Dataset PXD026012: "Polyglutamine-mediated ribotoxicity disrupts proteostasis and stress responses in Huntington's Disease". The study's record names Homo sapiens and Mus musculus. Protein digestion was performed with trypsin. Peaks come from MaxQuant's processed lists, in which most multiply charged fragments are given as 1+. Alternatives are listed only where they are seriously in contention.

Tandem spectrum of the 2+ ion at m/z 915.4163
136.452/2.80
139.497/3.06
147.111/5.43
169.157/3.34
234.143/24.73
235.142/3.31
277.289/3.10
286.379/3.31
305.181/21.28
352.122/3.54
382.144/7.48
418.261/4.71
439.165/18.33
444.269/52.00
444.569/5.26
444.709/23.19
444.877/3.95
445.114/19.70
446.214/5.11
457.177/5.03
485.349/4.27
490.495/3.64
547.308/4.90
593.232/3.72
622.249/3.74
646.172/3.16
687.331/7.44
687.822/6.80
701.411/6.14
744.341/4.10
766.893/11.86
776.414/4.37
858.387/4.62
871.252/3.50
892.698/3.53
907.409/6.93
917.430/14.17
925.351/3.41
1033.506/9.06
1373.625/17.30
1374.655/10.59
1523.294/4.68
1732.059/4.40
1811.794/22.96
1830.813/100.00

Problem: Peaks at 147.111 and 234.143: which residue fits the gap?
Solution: The separation is 87.032, consistent with serine (S) at residue mass 87.032.

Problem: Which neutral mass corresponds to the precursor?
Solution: 1828.818 Da, where the mass equals 2 times (m/z − 1.00728).

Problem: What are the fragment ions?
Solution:
- y1, 147.111
- y2, 234.143
- y3, 305.181
- y4, 418.261
- y5, 547.308
- y7, 776.414
- y9, 1033.506
- y13, 1373.625
- y13^2, 687.331
- y15^2, 744.341
- y19^2, 858.387
- b8, 457.177
- b13, 925.351
- b7-H2O, 382.144
- b8-H2O, 439.165
- b10-H2O, 593.232

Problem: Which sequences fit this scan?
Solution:
  GGGGGGGGPGGEQETQELASK 0.99

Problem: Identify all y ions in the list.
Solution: y1, y2, y3, y4, y5, y7, y9, y13, y15 and y19.